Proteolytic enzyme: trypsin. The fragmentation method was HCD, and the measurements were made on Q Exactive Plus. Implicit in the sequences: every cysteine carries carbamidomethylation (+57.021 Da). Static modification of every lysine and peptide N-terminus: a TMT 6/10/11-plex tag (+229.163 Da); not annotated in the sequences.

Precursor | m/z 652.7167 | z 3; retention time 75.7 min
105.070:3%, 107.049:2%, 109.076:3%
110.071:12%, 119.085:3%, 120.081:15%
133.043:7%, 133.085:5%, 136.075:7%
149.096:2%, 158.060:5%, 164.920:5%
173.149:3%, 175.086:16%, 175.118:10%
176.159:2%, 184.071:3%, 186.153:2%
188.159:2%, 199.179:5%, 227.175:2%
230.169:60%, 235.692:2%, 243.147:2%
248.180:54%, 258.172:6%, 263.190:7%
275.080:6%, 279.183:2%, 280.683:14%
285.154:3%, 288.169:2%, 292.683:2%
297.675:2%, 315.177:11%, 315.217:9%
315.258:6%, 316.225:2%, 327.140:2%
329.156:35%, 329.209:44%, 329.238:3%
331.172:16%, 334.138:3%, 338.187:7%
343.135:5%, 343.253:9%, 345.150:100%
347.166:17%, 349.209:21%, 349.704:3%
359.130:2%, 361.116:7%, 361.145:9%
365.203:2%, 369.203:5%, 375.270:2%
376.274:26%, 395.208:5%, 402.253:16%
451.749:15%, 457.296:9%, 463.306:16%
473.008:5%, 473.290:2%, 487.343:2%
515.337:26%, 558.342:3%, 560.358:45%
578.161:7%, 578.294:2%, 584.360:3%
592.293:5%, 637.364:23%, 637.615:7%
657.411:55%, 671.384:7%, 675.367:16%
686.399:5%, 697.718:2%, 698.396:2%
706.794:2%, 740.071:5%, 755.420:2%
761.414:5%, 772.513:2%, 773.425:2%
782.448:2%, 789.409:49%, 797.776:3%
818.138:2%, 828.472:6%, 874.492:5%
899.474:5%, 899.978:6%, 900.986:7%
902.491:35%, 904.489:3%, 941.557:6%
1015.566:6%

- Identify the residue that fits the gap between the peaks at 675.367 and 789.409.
  Gap of 114.042 observed, consistent with residue mass 114.043 for asparagine (N).

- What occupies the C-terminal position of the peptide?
  Lysine, written K.

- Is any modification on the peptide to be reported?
  Modifications to report: none.

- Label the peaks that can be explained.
  376.27	y_1 +K
463.31	y_2 +S
560.36	y_3 +P
280.68	y_3^2
657.41	y_4 +P
329.21	y_4^2
828.47	y_6 +GN
941.56	y_7 +L
584.36	y_9^2 +LI
402.25	b_2 +TA
515.34	b_3 +I
675.37	b_4 +C
789.41	b_5 +N
902.49	b_6 +L
487.34	a_3
761.41	a_5
874.49	a_6
285.15	int LGN
133.04	imm(C(cam))
230.17	tag ion

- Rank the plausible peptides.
  TAICNLILGNPPSK
Confidence: confident

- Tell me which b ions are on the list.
  b2, b3, b4, b5 and b6.

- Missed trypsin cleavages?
  None.

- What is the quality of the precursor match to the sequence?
  Referenced to the computed m/z of 652.7166, the error is +0.2 ppm.